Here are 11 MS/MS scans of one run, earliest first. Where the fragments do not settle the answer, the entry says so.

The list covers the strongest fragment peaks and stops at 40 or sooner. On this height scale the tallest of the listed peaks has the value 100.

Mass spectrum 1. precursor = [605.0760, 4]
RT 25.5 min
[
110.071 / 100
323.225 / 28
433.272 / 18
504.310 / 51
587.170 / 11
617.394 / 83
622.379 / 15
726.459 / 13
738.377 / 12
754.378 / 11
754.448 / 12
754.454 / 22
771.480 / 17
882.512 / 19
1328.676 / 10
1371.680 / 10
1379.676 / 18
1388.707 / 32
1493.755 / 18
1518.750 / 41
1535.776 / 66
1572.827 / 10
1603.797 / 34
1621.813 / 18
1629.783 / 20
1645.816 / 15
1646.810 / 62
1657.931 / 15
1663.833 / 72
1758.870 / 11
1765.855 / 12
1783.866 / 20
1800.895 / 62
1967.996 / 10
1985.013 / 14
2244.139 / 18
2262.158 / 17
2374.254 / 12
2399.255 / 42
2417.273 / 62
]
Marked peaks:
622.38 → y5
1535.78 → y12
1663.83 → y13 +Q
1800.90 → y14 +H
1985.01 → y16 +AL
433.27 → b1 +(tmtpro)-Q
504.31 → b2 +A
617.39 → b3 +L
754.45 → b4 +H
882.51 → b5 +Q
1388.71 → b9
1518.75 → y12-NH3
1646.81 → y13-NH3
1783.87 → y14-NH3
1968.00 → y16-NH3
1371.68 → b9-NH3
754.38 → b10-H2O++
726.46 → a4
2417.27 → prec
110.07 → imm H
Candidates, best first:
* (tmtpro)-QALHQFC(cam)AQHNRPPRPR 0.90
Source protein: Ubiquitin-like modifier-activating enzyme 1 (Uba1, Q5U300); Organism: Rattus norvegicus; Order not fixed by the main ion series: F6-Q9, H10-R12, P13-R17

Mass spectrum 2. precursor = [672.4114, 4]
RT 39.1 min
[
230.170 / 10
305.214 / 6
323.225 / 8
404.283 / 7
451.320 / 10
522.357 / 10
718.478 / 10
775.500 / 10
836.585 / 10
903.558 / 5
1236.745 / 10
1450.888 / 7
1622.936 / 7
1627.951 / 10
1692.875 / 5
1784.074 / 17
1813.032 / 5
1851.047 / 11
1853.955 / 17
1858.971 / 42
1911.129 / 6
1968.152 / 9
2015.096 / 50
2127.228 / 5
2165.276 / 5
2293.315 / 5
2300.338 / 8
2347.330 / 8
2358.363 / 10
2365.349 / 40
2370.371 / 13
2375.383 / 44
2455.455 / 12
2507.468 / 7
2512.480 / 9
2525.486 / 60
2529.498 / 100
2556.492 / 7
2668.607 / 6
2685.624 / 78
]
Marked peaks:
451.32 → y1 +K(tmtpro)
522.36 → y2 +A
718.48 → y4 +PV
775.50 → y5 +G
903.56 → y6 +Q
1450.89 → y8 +K(tmtpro)N(deam)
1851.05 → y12
404.28 → b1 +(tmtpro)-V
836.59 → b2 +K(tmtpro)
1236.75 → b6
1784.07 → b8 +K(tmtpro)N(deam)
2165.28 → b12
305.21 → tag ion
Candidates, best first:
* (tmtpro)-VK(tmtpro)PTSDK(tmtpro)N(deam)QGPVAK(tmtpro) 0.99
Source protein: Microtubule-associated protein 6 (Map6, Q63560); Organism: Rattus norvegicus; Order not fixed by the main ion series: P3-D6, K7-N8, P11-V12

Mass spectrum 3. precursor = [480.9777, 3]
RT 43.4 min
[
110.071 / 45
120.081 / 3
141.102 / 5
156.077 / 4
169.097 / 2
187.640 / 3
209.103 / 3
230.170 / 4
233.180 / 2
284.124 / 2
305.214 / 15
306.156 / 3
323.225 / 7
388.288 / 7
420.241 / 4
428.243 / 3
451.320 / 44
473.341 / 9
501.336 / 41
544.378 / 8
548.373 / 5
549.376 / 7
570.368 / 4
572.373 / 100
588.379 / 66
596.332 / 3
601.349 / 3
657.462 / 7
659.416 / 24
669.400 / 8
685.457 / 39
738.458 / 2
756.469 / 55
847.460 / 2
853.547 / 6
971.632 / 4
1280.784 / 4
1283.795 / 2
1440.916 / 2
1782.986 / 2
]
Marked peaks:
451.32 → y1 +K(tmtpro)
588.38 → y2 +H
659.42 → y3 +A
756.47 → y4 +P
501.34 → b2 +(tmtpro)-PV
572.37 → b3 +A
685.46 → b4 +I
853.55 → b6 +PA
570.37 → y2-H2O
738.46 → y4-H2O
473.34 → a2
544.38 → a3
657.46 → a4
1440.92 → prec
141.10 → internal PA-CO
169.10 → internal PA
209.10 → internal AH
306.16 → internal PAH
110.07 → imm H
305.21 → tag ion
Candidates, best first:
* (tmtpro)-PVAIPAHK(tmtpro) 0.99
Source protein: Mitogen-activated protein kinase kinase kinase kinase 3 (Map4k3, Q924I2); Organism: Rattus norvegicus; Order not fixed by the main ion series: P1-V2

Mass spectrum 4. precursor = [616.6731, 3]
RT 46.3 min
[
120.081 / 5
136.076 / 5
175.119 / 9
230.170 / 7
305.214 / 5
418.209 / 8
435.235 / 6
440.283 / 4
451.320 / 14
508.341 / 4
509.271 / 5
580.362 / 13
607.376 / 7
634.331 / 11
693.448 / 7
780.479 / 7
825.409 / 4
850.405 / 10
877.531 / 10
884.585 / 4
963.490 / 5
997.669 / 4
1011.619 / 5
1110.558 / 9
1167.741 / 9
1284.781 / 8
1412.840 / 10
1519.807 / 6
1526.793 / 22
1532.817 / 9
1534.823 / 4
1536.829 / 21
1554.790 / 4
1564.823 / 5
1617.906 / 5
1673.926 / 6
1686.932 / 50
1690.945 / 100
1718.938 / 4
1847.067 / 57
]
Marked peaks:
451.32 → y1 +K(tmtpro)
580.36 → y2 +E
693.45 → y3 +L
780.48 → y4 +S
877.53 → y5 +P
825.41 → b8-H2O
305.21 → tag ion
Candidates, best first:
* TPSLTQQSQPSLEK(tmtpro) 0.90
Order not fixed by the main ion series: T1-Q9

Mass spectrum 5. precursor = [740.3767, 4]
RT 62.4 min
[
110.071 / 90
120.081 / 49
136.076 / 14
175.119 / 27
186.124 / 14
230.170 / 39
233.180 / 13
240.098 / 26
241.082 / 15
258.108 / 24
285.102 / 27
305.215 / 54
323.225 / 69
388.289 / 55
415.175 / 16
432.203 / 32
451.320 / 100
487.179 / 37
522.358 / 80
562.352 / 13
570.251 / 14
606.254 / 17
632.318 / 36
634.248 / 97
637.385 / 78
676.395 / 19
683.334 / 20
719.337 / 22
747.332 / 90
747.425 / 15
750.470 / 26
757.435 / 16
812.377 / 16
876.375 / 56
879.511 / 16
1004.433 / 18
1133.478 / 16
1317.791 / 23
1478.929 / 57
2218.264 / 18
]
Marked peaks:
451.32 → y1 +K(tmtpro)
522.36 → y2 +A
637.39 → y3 +D
750.47 → y4 +I
879.51 → y5 +E
285.10 → b2 +HM(ox)
487.18 → b4 +MA
634.25 → b5 +F
747.33 → b6 +I
876.38 → b7 +E
1004.43 → b8 +Q
1133.48 → b9 +E
570.25 → b5-CH4SO
683.33 → b6-CH4SO
812.38 → b7-CH4SO
606.25 → a5
719.34 → a6
240.10 → internal EQ-H2O
258.11 → internal EQ
562.35 → internal EK(tmtpro)
676.40 → internal NEK(tmtpro)
110.07 → imm H
120.08 → imm F
305.22 → tag ion
Candidates, best first:
* HM(ox)MAFIEQEANEK(tmtpro)AEEIDAK(tmtpro) 0.90
Order not fixed by the main ion series: H1-M2, M3-A4, A10-E15

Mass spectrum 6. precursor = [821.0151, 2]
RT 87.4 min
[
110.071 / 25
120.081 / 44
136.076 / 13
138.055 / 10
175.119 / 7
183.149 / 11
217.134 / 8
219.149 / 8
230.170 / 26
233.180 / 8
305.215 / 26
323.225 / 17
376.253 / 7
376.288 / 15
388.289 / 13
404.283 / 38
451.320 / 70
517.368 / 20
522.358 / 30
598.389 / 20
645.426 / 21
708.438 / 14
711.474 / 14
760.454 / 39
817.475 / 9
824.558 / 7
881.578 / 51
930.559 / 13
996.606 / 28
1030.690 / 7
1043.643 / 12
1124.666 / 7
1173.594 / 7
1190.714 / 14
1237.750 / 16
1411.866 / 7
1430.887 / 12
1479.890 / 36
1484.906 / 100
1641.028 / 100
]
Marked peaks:
451.32 → y1 +K(tmtpro)
598.39 → y2 +F
711.47 → y3 +L
824.56 → y4 +L
881.58 → y5 +G
996.61 → y6 +N(deam)
1124.67 → y7 +Q
1237.75 → y8 +L
404.28 → b1 +(tmtpro)-V
517.37 → b2 +L
645.43 → b3 +Q
760.45 → b4 +N(deam)
817.48 → b5 +G
930.56 → b6 +L
1043.64 → b7 +L
1190.71 → b8 +F
376.29 → a1
1641.03 → prec
120.08 → imm F
305.22 → tag ion
Candidates, best first:
* (tmtpro)-VLQN(deam)GLLFK(tmtpro) 0.95
* (tmtpro)-VIQN(deam)GILFK(tmtpro) 0.05
The sequence fits with Ile and with Leu.
Order not fixed by the main ion series: none

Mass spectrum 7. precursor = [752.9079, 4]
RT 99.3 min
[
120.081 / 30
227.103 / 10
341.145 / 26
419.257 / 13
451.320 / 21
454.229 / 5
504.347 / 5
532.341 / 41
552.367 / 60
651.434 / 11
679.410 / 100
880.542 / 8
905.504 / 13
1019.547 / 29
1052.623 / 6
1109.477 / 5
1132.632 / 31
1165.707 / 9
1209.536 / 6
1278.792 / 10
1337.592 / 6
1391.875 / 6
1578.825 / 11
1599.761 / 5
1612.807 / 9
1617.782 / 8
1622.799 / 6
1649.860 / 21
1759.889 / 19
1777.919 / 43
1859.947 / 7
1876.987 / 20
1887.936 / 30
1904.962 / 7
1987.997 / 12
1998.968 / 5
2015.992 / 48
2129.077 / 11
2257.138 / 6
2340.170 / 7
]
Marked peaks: none
Candidates, best first: unknown

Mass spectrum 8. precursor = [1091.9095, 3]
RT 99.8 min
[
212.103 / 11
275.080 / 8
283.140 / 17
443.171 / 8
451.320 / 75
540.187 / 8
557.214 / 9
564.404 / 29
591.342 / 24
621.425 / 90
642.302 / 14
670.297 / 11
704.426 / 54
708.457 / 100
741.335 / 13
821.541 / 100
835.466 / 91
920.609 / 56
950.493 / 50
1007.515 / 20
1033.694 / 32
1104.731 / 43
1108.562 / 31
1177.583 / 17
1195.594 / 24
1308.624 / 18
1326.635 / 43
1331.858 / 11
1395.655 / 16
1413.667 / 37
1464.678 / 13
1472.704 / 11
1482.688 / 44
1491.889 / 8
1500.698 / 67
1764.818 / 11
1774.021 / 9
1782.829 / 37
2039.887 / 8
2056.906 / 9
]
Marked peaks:
451.32 → y1 +K(tmtpro)
564.40 → y2 +L
621.43 → y3 +G
708.46 → y4 +S
821.54 → y5 +L
920.61 → y6 +V
1033.69 → y7 +L
1104.73 → y8 +A
1331.86 → y11 +GGI
1491.89 → y12 +C(cam)
1774.02 → y15 +PNA
591.34 → b3 +(tmtpro)-GTQ
704.43 → b4 +L
835.47 → b5 +M
950.49 → b6 +N(deam)
1007.52 → b7 +G
1108.56 → b8 +T
1195.59 → b9 +S
1326.64 → b10 +M
1413.67 → b11 +S
1500.70 → b12 +S
1782.83 → b15 +PNA
2056.91 → b18 +C(cam)GG
1177.58 → b9-H2O
1308.62 → b10-H2O
1395.66 → b11-H2O
1482.69 → b12-H2O
1764.82 → b15-H2O
2039.89 → b18-NH3
1472.70 → a12
212.10 → internal PN
275.08 → internal C(cam)GG
283.14 → internal PNA
443.17 → internal PNAC(cam)
557.21 → internal PNAC(cam)GG
Candidates, best first:
* (tmtpro)-GTQLMN(deam)GTSMSSPNAC(cam)GGIALVLSGLK(tmtpro) 0.99
Source protein: Tripeptidyl-peptidase 2 (Tpp2, Q64560); Organism: Rattus norvegicus; Order not fixed by the main ion series: G1-Q3, P13-A15

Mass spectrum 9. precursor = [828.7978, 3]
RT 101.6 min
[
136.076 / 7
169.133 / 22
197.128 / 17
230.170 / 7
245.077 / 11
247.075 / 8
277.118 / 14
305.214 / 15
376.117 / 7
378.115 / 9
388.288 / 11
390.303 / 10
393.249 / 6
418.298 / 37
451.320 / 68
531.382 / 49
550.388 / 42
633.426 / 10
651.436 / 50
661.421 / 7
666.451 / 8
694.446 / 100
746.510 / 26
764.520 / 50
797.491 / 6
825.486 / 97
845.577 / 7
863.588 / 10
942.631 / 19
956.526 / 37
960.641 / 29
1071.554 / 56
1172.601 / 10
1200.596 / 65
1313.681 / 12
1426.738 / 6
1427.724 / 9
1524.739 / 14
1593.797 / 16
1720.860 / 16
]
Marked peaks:
451.32 → y1 +K(tmtpro)
550.39 → y2 +V
651.44 → y3 +T
764.52 → y4 +L
863.59 → y5 +V
960.64 → y6 +P
418.30 → b1 +(tmtpro)-I
531.38 → b2 +L
694.45 → b3 +Y
825.49 → b4 +M
956.53 → b5 +M
1071.55 → b6 +D
1200.60 → b7 +E
1313.68 → b8 +I
1427.72 → b9 +N
1524.74 → b10 +N(-nh3)
1720.86 → b12 +PV
633.43 → y3-H2O
746.51 → y4-H2O
845.58 → y5-H2O
942.63 → y6-H2O
390.30 → a1
666.45 → a3
797.49 → a4
1172.60 → a7
169.13 → internal PV-CO
197.13 → internal PV
245.08 → internal DE
247.08 → internal MD
376.12 → internal MDE
378.12 → internal MMD
136.08 → imm Y
305.21 → tag ion
Candidates, best first:
* (tmtpro)-ILYMMDEINN(-nh3)PVLTVK(tmtpro) 0.75
* (tmtpro)-ILYMMDEIN(-nh3)NPVLTVK(tmtpro) 0.15
The site of the modification is ambiguous.

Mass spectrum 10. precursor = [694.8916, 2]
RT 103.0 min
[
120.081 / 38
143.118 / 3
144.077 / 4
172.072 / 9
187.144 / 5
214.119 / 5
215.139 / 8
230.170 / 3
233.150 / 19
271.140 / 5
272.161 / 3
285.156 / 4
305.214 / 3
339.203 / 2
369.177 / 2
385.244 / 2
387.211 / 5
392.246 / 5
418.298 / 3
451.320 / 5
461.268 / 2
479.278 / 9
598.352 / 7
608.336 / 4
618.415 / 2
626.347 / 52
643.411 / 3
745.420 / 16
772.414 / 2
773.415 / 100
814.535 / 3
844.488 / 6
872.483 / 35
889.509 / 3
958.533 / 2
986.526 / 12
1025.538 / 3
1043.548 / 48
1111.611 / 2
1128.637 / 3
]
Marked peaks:
233.15 → y2 +TL
392.25 → b1 +(tmtpro)-S
479.28 → b2 +S
626.35 → b3 +F
773.42 → b4 +F
872.48 → b5 +V
986.53 → b6 +N
1043.55 → b7 +G
215.14 → y2-H2O
385.24 → y4-H2O
745.42 → y7-H2O
461.27 → b2-H2O
608.34 → b3-H2O
1025.54 → b7-H2O
598.35 → a3
844.49 → a5
958.53 → a6
144.08 → internal NG-CO
172.07 → internal NG
214.12 → internal VN
271.14 → internal VNG
272.16 → internal GLT
285.16 → internal NGL
120.08 → imm F
305.21 → tag ion
Candidates, best first:
* (tmtpro)-SSFFVNGLTL 0.99
Source protein: Profilin-1 (Pfn1, P62963); Organism: Rattus norvegicus; Order not fixed by the main ion series: T9-L10

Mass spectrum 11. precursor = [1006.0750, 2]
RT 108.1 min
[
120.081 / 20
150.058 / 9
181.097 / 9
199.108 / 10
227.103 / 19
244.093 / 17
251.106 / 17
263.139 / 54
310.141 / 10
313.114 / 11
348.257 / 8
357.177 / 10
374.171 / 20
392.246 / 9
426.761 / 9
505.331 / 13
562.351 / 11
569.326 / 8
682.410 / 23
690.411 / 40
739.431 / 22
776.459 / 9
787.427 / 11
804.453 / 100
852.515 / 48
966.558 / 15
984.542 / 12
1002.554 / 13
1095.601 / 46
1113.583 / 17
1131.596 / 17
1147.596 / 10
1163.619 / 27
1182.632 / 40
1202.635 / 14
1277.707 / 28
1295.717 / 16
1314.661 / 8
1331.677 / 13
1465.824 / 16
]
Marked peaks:
263.14 → y2 +PF
569.33 → b2 +(tmtpro)-YT
682.41 → b3 +I
739.43 → b4 +G
852.52 → b5 +L
966.56 → b6 +N
1095.60 → b7 +E
1182.63 → b8 +S
1295.72 → b9 +L
1465.82 → b11 +LG
1277.71 → b9-H2O
244.09 → internal NE
357.18 → internal LNE
120.08 → imm F
Candidates, best first:
* (tmtpro)-YTIGLNESLLGIVAPF 0.99
Order not fixed by the main ion series: Y1-T2, L10-G11, I12-A14, P15-F16

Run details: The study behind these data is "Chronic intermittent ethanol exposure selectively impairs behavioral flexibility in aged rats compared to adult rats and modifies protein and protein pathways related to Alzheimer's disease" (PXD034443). The origin of the sample is Rattus norvegicus. Sample details: material: hippocampus; time: young adult (8 weeks old at start); tmt mix: ethanol gavage and water gavage rats; fraction: 15. Enzyme: trypsin. Acquisition instrument: Q Exactive HF.